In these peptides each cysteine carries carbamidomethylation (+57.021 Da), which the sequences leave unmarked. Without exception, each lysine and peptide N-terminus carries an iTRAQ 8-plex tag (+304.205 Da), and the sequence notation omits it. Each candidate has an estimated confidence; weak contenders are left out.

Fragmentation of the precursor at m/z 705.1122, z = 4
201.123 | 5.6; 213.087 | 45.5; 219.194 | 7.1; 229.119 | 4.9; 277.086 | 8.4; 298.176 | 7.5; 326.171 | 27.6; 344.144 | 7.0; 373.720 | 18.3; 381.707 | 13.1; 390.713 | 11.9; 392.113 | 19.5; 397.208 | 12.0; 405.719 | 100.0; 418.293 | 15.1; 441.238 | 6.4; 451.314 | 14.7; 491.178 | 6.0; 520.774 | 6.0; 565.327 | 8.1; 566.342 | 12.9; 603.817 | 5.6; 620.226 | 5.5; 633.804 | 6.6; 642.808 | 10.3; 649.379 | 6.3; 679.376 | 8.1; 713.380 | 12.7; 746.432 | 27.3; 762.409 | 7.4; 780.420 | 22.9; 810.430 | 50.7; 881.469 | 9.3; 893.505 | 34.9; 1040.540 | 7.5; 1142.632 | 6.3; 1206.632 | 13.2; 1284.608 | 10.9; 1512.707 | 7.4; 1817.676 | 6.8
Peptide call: IM[Oxidation]NTIM[Oxidation]EDVEVPDIAPM[Oxidation]DK - very strong, 98%
Modified residues: oxidation on M2, oxidation on M6 and oxidation on M17
Theoretical neutral mass: 2816.4107 Da
Mass error: +3.2 ppm
Matched intensity: 88%
Cleavages seen: 14 of 18
Measured neutral mass: 2816.420 Da
Explained peaks: internal-VE-CO 201.12, internal-PD 213.09, internal-VE 229.12, internal-M[Oxidation]E 277.09, internal-EVP 326.17, internal-EDV 344.14, y4-CH4SO^2 373.72, internal-M[Oxidation]ED 392.11, y4-NH3^2 397.21, y4^2 405.72, b1 418.29, y5^2 441.24, y1 451.31, internal-M[Oxidation]EDV 491.18, b2 565.33, y2 566.34, y8^2 603.82, y3-CH4SO 649.38, b3 679.38, y3 713.38, y4-CH4SO 746.43, b4-H2O 762.41, b4 780.42, y4 810.43, y5 881.47, b5 893.51, b6 1040.54, y8-CH4SO 1142.63, y8 1206.63, b8 1284.61, b10 1512.71

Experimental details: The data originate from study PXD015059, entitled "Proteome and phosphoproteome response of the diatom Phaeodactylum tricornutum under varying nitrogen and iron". Sample from Phaeodactylum tricornutum. Conditions of this sample: material: cells; fraction: fraction 2. The instrument was LTQ Orbitrap Velos.